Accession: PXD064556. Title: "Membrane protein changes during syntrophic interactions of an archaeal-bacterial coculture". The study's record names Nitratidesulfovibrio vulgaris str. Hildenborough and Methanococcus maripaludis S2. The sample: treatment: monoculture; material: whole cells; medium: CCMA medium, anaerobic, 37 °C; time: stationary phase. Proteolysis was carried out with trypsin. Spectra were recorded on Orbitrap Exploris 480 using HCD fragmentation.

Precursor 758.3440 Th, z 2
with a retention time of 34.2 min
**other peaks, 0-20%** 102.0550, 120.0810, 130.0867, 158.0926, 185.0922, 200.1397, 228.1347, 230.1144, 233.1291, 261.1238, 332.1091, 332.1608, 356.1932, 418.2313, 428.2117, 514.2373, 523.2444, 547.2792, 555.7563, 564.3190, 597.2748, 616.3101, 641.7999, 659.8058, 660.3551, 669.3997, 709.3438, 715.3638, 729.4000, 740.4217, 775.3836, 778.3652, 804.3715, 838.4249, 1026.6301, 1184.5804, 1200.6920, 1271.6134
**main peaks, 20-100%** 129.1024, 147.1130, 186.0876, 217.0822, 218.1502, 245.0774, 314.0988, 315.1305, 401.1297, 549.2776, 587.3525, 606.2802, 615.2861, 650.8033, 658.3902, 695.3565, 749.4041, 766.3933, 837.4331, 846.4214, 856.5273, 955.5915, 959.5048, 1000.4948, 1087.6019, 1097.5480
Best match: DESSPYAAMQAAFK (98%)
Calculated monoisotopic mass: 1514.6711 Da
Error: +1.5 ppm
Share of listed intensity explained: 38%
Bonds covered: 9 of 13
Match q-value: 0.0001
Species: Methanococcus maripaludis
Neutral mass: 1514.673 Da
Order not shown by the fragments: D1-E2, Q10-F13
Fragment annotation:
y1: 147.1130
y5: 564.3190
y6: 695.3565
y7: 766.3933
y8: 837.4331
y9: 1000.4948
y10: 1097.5480
y10 2+: 549.2776
y11: 1184.5804
y12: 1271.6134
b2: 245.0774
b3: 332.1091
y1-H2O: 129.1024
y1-NH3: 130.0867
b3-H2O: 314.0988
b4-H2O: 401.1297
a2: 217.0822
int PYA: 332.1608
Imm-E: 102.0550
Imm-F: 120.0810
Likely co-fragmented peptide: TQEKEVGDGTTTAVVVAGELLR [z=3] - b2 230.1144, y5 587.3525, y6 658.3902, b6 715.3638, y8 856.5273, y9 955.5915, y10 1026.6301